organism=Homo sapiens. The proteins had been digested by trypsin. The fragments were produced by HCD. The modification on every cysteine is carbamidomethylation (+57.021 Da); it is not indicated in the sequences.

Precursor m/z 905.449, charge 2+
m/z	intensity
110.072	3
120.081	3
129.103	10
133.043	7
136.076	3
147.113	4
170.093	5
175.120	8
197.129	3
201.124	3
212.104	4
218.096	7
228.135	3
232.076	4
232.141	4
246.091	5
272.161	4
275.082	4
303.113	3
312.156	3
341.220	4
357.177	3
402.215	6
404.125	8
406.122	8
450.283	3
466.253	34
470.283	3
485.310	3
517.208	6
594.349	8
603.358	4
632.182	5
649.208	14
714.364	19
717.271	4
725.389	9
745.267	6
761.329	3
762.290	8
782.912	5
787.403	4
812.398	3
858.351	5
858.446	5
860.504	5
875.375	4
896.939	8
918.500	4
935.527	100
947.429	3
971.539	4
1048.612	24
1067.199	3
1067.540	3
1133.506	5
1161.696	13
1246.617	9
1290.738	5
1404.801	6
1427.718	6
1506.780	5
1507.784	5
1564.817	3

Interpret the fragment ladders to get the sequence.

Precursor (2+) at m/z 905.449: neutral mass 1808.883 Da.

y series, read from the C-terminus, beginning at water plus a proton (19.018):
y1 175.120: +156.102 = R
y2 232.141: +57.021 = G
y4 466.253: +234.112 = a gap that may be A + Y, or F + S, or H + P (this step gives no order)
y5 594.349: +128.096 = K
y6 725.389: +131.040 = M
y8 935.527: +210.138 = a gap that may be L/I + P (this step gives no order)
y9 1048.612: +113.085 = L/I
y10 1161.696: +113.084 = L/I
y11 1290.738: +129.042 = E
y13 1564.817: +274.079 = a gap that may be C(+57.02) + N (this step gives no order)
What is left from the last y ion to MH+: 245.07 = a gap that may be M + N (this step gives no order)

Here is the b series, read from the N-terminus and starting from a proton (1.007):
b2 246.091: +245.084 = a gap that may be M + N (this step gives no order)
b3 406.122: +160.031 = C(+57.02)
b5 649.208: +243.086 = a gap that may be D + Q, or E + N, or G + W (this step gives no order)
b6 762.290: +113.082 = L/I
b7 875.375: +113.085 = L/I

Between the cleavages of b 406.122 and y 1290.738, by the precursor mass: 114.04 = N

Result: [245.084]CNELL[210.138]MK[234.112]GR, incomplete where a mass is shown. Mass does not tell L from I, so L stands for either.

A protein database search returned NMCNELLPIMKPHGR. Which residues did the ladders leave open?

245.084 = NM (calculated 245.083)
210.138 = PI (calculated 210.137)
234.112 = PH (calculated 234.112)
The peptide's calculated mass is 1808.885 Da.

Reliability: confident
Fragment matches:
  175.120 y1+
  232.141 y2+
  466.253 y4+
  594.349 y5+
  725.389 y6+
  935.527 y8+
  1048.612 y9+
  1161.696 y10+
  1290.738 y11+
  1564.817 y13+
  782.912 y13++
  246.091 b2+
  406.122 b3+
  649.208 b5+
  762.290 b6+
  875.375 b7+
  918.500 y8-NH3+
  632.182 b5-NH3+
  745.267 b6-NH3+
  858.351 b7-NH3+
  218.096 a2+
  896.939 precursor-NH3++
  275.082 CN internal
  357.177 NEL internal
  404.125 CNE internal
  470.283 PIMK internal
  517.208 CNEL internal
  110.072 imm H
  133.043 imm C(cam)